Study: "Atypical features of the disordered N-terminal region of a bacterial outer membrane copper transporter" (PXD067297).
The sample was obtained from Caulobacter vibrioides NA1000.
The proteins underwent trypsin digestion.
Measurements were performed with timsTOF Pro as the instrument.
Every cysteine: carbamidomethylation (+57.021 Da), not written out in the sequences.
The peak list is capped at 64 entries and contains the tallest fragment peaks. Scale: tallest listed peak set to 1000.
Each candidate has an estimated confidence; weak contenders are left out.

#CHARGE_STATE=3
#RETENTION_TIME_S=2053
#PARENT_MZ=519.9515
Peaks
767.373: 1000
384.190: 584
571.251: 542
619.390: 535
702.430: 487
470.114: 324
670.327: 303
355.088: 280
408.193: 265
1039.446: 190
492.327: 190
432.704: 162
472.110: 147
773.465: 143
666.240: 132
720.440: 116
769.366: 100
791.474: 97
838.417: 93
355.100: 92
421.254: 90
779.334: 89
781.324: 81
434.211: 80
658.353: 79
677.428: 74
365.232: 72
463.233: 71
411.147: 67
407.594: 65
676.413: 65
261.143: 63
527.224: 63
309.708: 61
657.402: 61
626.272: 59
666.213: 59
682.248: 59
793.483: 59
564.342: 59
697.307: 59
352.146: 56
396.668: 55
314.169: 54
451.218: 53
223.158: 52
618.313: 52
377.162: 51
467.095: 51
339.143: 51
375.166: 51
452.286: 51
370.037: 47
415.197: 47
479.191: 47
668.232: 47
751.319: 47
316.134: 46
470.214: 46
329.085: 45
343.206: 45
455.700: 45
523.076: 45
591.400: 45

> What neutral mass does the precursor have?
In daltons, 1556.833, from (m/z − 1.00728) × 3.

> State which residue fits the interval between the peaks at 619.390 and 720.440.
A gap of 101.050 fits threonine (T), residue mass 101.048.

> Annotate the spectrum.
384.190 y6(2+)
408.193 y3
421.254 b4
571.251 y4
591.400 a6
619.390 b6
670.327 y5
702.430 b7-18
720.440 b7
767.373 y6
773.465 b8-18
791.474 b8
838.417 y7

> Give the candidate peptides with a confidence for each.
LHLGVVTAPVYCTK
Assignment confidence: firm

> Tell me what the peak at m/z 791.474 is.
The ion observed at m/z 791.474 is b8. It represents the first 8 residues (LHLGVVTA), charge 1+.